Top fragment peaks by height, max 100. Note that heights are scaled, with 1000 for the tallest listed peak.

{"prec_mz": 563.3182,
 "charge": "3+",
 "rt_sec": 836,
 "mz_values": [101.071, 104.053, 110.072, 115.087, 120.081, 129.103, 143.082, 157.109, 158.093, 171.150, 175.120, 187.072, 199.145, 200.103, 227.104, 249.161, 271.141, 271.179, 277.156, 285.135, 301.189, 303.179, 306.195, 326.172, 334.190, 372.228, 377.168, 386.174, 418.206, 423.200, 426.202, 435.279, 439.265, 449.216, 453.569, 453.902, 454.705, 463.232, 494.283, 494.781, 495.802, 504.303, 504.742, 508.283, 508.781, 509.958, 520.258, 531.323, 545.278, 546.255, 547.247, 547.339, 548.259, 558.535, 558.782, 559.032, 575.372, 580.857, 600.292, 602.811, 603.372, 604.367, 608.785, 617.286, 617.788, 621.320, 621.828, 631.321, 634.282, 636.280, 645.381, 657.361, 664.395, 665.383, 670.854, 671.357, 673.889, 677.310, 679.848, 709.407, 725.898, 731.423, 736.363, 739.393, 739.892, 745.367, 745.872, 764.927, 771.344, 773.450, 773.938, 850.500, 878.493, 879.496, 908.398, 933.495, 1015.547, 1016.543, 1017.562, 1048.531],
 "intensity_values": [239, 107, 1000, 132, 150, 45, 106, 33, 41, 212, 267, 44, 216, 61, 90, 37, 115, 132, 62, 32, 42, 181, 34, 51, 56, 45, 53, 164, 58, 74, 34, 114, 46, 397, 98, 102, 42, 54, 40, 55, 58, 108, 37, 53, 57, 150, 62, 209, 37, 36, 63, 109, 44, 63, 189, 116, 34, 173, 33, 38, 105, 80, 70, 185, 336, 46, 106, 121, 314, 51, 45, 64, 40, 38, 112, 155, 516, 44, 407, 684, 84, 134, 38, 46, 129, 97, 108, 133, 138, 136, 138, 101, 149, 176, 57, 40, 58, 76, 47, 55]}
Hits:
1. AAQAGEVALGRPHALAR (99%)
PTMs: none; Molecular formula: C72H122N26O21; Explained intensity: 33%; Bonds covered: 10 of 16; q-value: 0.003; Taxon: Nitratidesulfovibrio vulgaris; Neutral mass: 1686.933 Da; Stretches of unproven order: G10-R11, P12-A16
Labelled peaks: 175.12 y_1 | 664.40 y_6 | 439.27 y_8²⁺ | 495.80 y_9²⁺ | 531.32 y_10²⁺ | 580.86 y_11²⁺ | 645.38 y_12²⁺ | 673.89 y_13²⁺ | 709.41 y_14²⁺ | 143.08 b_2 | 271.14 b_3 | 157.11 y_1-H2O | 158.09 y_1-NH3 | 665.38 y_13-NH3²⁺ | 764.93 y_15-NH3²⁺ | 621.32 b_13-NH3²⁺ | 115.09 a_2 | 101.07 imm. Q | 110.07 imm. H

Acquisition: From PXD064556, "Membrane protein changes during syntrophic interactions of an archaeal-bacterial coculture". The study covers Nitratidesulfovibrio vulgaris str. Hildenborough and Methanococcus maripaludis S2. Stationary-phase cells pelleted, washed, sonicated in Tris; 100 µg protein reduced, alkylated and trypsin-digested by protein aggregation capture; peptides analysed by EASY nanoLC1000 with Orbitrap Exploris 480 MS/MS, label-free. Digest: trypsin. Instrument = Orbitrap Exploris 480; fragmentation = HCD.